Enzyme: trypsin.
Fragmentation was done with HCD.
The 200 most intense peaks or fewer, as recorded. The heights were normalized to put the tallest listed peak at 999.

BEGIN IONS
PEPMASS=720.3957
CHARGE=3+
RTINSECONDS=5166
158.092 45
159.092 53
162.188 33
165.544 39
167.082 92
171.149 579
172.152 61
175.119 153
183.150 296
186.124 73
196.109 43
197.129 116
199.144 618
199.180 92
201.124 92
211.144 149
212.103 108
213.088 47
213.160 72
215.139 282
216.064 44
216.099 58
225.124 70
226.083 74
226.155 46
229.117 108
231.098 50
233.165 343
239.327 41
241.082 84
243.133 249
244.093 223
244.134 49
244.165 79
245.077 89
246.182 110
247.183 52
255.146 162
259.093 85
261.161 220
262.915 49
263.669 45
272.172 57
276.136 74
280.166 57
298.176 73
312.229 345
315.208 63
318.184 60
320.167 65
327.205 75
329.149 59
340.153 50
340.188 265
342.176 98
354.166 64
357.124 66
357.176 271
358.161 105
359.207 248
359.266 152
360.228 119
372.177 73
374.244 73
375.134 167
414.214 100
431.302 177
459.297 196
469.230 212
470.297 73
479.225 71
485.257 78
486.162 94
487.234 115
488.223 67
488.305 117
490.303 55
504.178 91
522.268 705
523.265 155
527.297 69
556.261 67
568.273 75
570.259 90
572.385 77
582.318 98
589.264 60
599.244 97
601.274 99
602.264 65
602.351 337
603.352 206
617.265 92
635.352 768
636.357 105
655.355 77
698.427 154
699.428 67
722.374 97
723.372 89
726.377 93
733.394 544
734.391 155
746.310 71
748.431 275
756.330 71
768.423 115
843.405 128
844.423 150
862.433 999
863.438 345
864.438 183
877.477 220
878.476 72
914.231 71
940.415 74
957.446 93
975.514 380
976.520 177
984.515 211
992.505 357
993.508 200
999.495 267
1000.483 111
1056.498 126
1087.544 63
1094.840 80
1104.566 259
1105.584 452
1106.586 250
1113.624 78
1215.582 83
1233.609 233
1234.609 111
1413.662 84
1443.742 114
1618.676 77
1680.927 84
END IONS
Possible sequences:
- VVLFIGSPLEEIEMNELVK (0.99)
Modifications: none; Formula: C99H163N21O30S; Precursor mass error: +2.6 ppm; Cleavages seen: 14 of 18; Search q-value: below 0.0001; Precursor neutral mass: 2158.165 Da; Order not fixed by the main ion series: G6-S7, P8-L9, V18-K19
Peak assignments: y7 (862.433) | b2 (199.144) | a2 (171.149) | y6 (733.394) | y8 (975.514) | y7 M+1 (863.438) | b3 (312.229) | y5 (602.351) | int NEL (357.176) | int PLE (340.188) | y9 (1104.566) | y10 (1233.609) | int PLEE (469.230) | y5 M+1 (603.352) | b4 (459.297) | y7 M+2 (864.438) | a4 (431.302) | y8 M+1 (976.520) | int EMN (375.134) | y6 M+1 (734.391) | b7-H2O (698.427) | y3 (359.266) | y7-H2O (844.423) | int VLF (360.228) | y4 (488.305) | y12 (1443.742) | y10 M+1 (1234.609) | y2 (246.182) | int PLEEI (582.318) | y12++ (722.374) | int EMNE (504.178) | b5 (572.385) | int LFI (374.244) | int SPL (298.176) | int LEE (372.177) | y4-H2O (470.297) | b7-H2O M+1 (699.428) | int EMN-H2O (357.124) | int LEE-H2O (354.166) | y9-NH3 (1087.544) | a2 M+1 (172.152) | int FIG (318.184) | int SPL-H2O (280.166)